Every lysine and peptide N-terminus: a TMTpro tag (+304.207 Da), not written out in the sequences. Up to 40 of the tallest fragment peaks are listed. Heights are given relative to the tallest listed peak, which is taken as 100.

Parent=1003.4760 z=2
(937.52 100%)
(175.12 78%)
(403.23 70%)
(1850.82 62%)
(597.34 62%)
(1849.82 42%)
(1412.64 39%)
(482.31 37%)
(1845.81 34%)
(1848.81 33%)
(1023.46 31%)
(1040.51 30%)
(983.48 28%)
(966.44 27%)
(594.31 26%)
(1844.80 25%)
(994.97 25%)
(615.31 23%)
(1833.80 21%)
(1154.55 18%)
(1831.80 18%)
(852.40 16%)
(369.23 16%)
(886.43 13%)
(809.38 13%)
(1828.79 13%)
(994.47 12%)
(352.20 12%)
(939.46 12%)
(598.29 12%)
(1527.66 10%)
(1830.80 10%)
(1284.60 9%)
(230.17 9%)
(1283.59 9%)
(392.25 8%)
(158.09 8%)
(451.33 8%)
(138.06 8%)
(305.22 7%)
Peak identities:
ion	m/z
y1	175.12
y3	403.23
y13	1412.64
b7	1023.46
y10	1040.51
y9	983.48
b6	966.44
b3	594.31
p-NH3 2+	994.97
y5	615.31
y11	1154.55
b5	852.40
y8	886.43
p-H2O 2+	994.47
y5-NH3	598.29
y14	1527.66
y12 M+1	1284.60
y12	1283.59
b1	392.25
y1-NH3	158.09
intact tag	305.22
Ranking:
* SSDEENGPPSSPDLDR - high, 99%
Calculated monoisotopic mass: 2004.9197 Da
Precursor mass error: +8.8 ppm
Backbone bonds with an ion: 11 of 15
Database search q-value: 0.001
Observed mass: 2004.937 Da
Order not fixed by the main ion series: P9-S11, P12-D13, L14-D15

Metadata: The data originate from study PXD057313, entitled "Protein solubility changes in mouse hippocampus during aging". The sample material stems from Mus musculus. Sample details: run type: fraction series; material: hippocampus; fraction: 9. The protein sample was treated with trypsin for digestion. Acquisition: HCD on Orbitrap Exploris 480.